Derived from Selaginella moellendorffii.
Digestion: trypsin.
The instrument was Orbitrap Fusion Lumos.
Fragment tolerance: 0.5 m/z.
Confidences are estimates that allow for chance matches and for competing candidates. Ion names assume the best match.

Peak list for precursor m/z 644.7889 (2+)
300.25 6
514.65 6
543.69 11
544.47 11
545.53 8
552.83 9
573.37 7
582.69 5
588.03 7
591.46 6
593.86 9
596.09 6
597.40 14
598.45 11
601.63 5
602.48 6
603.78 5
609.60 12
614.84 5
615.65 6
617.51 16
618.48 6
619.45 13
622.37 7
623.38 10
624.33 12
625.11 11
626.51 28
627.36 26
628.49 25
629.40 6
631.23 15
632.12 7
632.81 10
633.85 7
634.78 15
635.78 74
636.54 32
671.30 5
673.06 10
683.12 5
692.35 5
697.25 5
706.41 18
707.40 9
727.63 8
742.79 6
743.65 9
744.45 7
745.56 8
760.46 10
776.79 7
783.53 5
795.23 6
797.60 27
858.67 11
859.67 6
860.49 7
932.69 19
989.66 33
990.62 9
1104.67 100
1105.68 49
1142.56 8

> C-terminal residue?
K (lysine).

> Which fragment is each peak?
300.25 = b3, 552.83 = y10++, 597.40 = y5, 609.60 = y11++, 635.78 = p-H2O++, 692.35 = b7, 760.46 = y6, 932.69 = y8, 989.66 = y9, 990.62 = y9 iso1, 1104.67 = y10, 1105.68 = y10 iso1, 1142.56 = b11

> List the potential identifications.
AIDGGDYGTYEK
Assignment confidence: firm, 99%

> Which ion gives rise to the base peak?
The annotation at m/z 1104.67 is y10, which stands for the last 10 residues (DGGDYGTYEK), charge 1+.